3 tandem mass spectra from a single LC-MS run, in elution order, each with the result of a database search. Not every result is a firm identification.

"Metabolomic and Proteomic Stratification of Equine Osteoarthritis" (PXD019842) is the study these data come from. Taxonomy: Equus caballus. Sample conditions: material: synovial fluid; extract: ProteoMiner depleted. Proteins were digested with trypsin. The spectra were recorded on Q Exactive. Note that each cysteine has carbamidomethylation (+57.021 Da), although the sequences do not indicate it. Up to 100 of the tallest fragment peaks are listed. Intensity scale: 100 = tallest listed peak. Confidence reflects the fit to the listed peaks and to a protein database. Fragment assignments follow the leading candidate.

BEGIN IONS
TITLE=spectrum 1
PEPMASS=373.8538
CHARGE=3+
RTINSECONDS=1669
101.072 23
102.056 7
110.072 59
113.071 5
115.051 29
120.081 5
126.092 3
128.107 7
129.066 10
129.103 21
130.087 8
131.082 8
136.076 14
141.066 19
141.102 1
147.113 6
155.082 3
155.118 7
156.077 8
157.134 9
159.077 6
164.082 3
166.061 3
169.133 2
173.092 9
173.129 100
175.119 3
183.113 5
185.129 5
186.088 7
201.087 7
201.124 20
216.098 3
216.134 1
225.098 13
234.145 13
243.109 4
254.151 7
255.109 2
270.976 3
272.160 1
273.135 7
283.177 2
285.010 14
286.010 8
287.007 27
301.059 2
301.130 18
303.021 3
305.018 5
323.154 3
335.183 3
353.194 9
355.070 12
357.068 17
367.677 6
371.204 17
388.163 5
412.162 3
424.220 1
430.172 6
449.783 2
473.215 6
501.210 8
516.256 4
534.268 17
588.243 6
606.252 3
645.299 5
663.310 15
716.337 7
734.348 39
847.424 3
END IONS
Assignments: 102.056 is imm E; 110.072 is imm H; 115.051 is b2; 129.103 is y1-H2O; 130.087 is y1-NH3; 136.076 is imm Y; 147.113 is y1; 186.088 is b3; 216.098 is internal-GAS; 216.134 is y2-H2O; 234.145 is y2; 254.151 is internal-ASL-H2O; 255.109 is b4-H2O; 272.160 is internal-ASL; 323.154 is y5-H2O++; 353.194 is y3-H2O; 367.677 is y6++; 371.204 is y3; 388.163 is internal-YHS; 412.162 is internal-EYH-H2O; 424.220 is y7++; 430.172 is internal-EYH; 501.210 is internal-AEYH; 516.256 is y4-H2O; 534.268 is y4; 645.299 is y5-H2O; 663.310 is y5; 716.337 is y6-H2O; 734.348 is y6; 847.424 is y7
Plausible peptides:
1) GGASLAEYHSK [99%]
Chemical formula: C48H74N14O17; Intensity explained: 44%; Neutral mass: 1118.540 Da

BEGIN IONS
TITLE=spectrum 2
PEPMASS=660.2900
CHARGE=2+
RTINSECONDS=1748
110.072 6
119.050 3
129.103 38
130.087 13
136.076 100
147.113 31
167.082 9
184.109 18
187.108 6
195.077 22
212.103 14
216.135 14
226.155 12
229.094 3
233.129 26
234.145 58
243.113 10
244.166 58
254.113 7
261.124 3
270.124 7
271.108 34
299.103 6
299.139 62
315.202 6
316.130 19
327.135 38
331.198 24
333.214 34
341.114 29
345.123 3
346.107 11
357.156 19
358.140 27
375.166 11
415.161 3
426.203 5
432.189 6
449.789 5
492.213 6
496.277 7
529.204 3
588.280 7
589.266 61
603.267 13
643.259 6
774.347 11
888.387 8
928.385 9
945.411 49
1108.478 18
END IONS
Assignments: 129.103 is y1-H2O; 130.087 is y1-NH3; 136.076 is imm Y; 147.113 is y1; 184.109 is a2; 195.077 is b2-NH3; 212.103 is b2; 226.155 is y2-H2O; 233.129 is internal-PY-CO; 244.166 is y2; 261.124 is internal-PY; 331.198 is y3; 345.123 is internal-PCS; 357.156 is b3-H2O; 358.140 is b3-NH3; 375.166 is b3; 415.161 is b4-NH3; 432.189 is b4; 529.204 is b5-NH3; 588.280 is y5; 603.267 is y11++; 774.347 is y7; 888.387 is y8; 928.385 is y9-NH3; 945.411 is y9; 1108.478 is y10
Plausible peptides:
1) NPYGNN(deam)APCSPK [60%]
Neutral mass: 1318.565 Da

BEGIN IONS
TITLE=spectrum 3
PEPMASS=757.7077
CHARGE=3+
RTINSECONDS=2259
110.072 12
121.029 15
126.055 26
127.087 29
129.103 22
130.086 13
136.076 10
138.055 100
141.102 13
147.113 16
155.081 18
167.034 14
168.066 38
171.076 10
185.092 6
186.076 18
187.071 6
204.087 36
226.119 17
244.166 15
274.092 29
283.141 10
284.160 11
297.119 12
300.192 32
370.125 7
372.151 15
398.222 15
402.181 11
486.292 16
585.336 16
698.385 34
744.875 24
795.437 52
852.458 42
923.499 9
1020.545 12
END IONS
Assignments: 129.103 is y1-H2O; 130.086 is y1-NH3; 147.113 is y1; 187.071 is b2; 226.119 is internal-AGP; 283.141 is internal-GPQ; 284.160 is internal-P(ox)GI; 372.151 is b5; 398.222 is y8++; 585.336 is y6; 698.385 is y7; 744.875 is y17++; 795.437 is y8; 852.458 is y9; 923.499 is y10; 1020.545 is y11
Plausible peptides:
1) GEGGAP(ox)GIAGPP(ox)GGSGPAGPP(ox)GPQGVK [35%]
Neutral mass: 2270.101 Da